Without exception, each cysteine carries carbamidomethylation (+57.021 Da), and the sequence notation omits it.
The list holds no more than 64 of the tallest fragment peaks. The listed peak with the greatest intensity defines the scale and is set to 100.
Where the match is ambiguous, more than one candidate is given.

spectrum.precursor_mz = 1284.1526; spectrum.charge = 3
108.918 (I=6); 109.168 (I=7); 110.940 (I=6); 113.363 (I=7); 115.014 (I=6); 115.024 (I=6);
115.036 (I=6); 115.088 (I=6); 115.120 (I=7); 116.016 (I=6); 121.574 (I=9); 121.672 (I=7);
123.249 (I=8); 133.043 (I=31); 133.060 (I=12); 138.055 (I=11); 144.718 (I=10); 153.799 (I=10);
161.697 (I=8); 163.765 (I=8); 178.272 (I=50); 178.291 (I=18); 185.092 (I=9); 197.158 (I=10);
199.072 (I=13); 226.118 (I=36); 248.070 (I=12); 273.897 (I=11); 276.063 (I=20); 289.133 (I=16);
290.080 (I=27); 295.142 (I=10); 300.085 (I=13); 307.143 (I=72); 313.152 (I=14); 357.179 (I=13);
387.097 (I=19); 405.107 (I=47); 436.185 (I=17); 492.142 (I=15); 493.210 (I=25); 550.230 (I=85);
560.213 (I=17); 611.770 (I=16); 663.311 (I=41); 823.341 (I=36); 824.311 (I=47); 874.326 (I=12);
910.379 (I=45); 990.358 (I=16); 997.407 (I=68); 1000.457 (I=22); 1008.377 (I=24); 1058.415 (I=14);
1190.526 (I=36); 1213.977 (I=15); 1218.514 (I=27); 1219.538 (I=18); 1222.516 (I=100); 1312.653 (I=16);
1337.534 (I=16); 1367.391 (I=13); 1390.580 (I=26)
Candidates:
  DCDGGYRPSPLGDSCEDVDECEDPQSSCLGGECK, probability 0.90
Elemental formula: C149H228N44O66S5 | Calculated monoisotopic mass: 3849.4441 Da | Precursor error: -2.1 ppm | Share of listed intensity explained: 72% | Backbone bonds with an ion: 15 of 33 | From protein: Latent-transforming growth factor beta-binding protein 2 (LTBP2, Q14767) | Species: Homo sapiens | Measured neutral mass: 3849.436 Da | Order taken from the database: D1-C2, D3-R7, P8-S9, P10-L11, G12-D13, S14-E22, P24-Q25, C33-K34
Ion assignments: C(cam) immonium (133.043), int(PS) (185.092), int(PQ) (226.118), a2 (248.070), b2 (276.063), y2-H2O (289.133), int(CE) (290.080), int(PQS-H2O) (295.142), y2 (307.143), int(PQS) (313.152), int(LGGE) (357.179), int(CED-H2O) (387.097), int(CED) (405.107), y3 (436.185), y4 (493.210), y5 (550.230), int(PQSSC) (560.213), y11^2 (611.770), y6 (663.311), y7 (823.341), b7 (824.311), y8 (910.379), b9-H2O (990.358), y9 (997.407), b9 (1008.377), a11 (1190.526), b11 (1218.514), y11 (1222.516), y12 (1337.534), b13 (1390.580)

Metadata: Sample from Homo sapiens. The sample: material: conditioned medium; strain: leader subpopulation. The proteins had been digested by trypsin. MS/MS on Thermo Orbitrap Fusion Lumos Tribrid, fragmentation by HCD.